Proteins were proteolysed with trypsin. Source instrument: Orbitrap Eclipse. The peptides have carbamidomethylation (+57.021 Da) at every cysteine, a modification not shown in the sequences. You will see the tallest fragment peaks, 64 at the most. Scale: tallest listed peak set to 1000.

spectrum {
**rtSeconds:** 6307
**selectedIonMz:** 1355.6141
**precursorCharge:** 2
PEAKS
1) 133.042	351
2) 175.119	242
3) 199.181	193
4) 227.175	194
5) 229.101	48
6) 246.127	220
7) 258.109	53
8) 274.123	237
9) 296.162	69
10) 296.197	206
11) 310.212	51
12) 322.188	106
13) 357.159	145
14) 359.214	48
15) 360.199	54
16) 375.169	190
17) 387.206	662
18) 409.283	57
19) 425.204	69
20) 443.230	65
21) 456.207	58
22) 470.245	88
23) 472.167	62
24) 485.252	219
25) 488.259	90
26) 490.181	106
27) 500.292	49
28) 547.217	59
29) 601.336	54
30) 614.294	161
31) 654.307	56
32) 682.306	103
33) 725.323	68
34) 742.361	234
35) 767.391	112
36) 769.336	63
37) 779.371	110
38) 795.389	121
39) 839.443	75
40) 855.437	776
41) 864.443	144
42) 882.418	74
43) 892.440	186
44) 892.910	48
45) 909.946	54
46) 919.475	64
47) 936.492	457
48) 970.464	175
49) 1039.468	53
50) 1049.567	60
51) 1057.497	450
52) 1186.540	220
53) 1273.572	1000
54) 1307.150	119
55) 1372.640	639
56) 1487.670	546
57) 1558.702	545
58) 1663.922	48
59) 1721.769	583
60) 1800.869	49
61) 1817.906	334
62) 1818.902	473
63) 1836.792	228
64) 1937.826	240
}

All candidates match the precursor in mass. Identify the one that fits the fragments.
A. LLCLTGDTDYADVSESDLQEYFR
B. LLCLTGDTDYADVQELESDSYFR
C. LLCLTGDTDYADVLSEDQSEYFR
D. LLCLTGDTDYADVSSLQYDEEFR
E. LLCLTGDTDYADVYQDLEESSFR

The answer is A, LLCLTGDTDYADVSESDLQEYFR. b and y ions matched in the spectrum: 19 for A, 14 for B, 15 for C, 14 for D and 13 for E.

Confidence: 0.99
Fragment ions: immonium C(cam) at 133.042; y1 at 175.119; a2 at 199.181; b2 at 227.175; LC-CO internal at 246.127; QE internal at 258.109; LC internal at 274.123; y2 at 322.188; CLT-H2O internal at 357.159; a3 at 359.214; CLT internal at 375.169; b3 at 387.206; y3 at 485.252; b4 at 500.292; b5 at 601.336; y4 at 614.294; y5-NH3 at 725.323; y6 at 855.437; y7 at 970.464; y8 at 1057.497; y9 at 1186.540; y10 at 1273.572; y11 at 1372.640; y12 at 1487.670; y13 at 1558.702; y14 at 1721.769; y15 at 1836.792; y16 at 1937.826